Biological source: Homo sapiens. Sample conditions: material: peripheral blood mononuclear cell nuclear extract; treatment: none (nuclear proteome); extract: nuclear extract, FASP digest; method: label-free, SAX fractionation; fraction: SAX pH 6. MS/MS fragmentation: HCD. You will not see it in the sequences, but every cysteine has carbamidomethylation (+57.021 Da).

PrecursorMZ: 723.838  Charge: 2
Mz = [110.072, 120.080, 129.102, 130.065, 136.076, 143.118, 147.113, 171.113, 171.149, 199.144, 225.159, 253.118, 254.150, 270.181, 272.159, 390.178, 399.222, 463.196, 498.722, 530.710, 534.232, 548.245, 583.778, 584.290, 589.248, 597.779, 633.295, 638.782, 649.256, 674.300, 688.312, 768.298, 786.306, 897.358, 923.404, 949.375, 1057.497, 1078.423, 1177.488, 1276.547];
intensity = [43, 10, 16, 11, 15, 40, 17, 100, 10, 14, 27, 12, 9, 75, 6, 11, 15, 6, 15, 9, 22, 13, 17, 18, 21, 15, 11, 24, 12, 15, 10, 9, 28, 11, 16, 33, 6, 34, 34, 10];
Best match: VAVVEYHDGSHAY
Est. probability: 99%
Also possible: none found
Calculated monoisotopic mass: 1445.6575 Da
Bonds covered: 11 of 12
Source protein: von Willebrand factor (VWF, P04275)
Location: 1316-1328
Protein's organism: Homo sapiens
Observed mass: 1445.661 Da
Stretches of unproven order: G9-S10
Interpreted peaks: 110.07 imm H, 136.08 imm Y, 143.12 a2, 171.11 b2, 171.15 int VV-28, 199.14 int VV, 253.12 y2, 270.18 b3, 390.18 y3, 399.22 int AVVE, 530.71 y9-18^2, 534.23 y5, 589.25 y10^2, 597.78 b11^2, 633.30 b12^2, 638.78 y11^2, 649.26 y6, 674.30 y12^2, 768.30 y7-18, 786.31 y7, 949.38 y8, 1057.50 b10, 1078.42 y9, 1177.49 y10, 1276.55 y11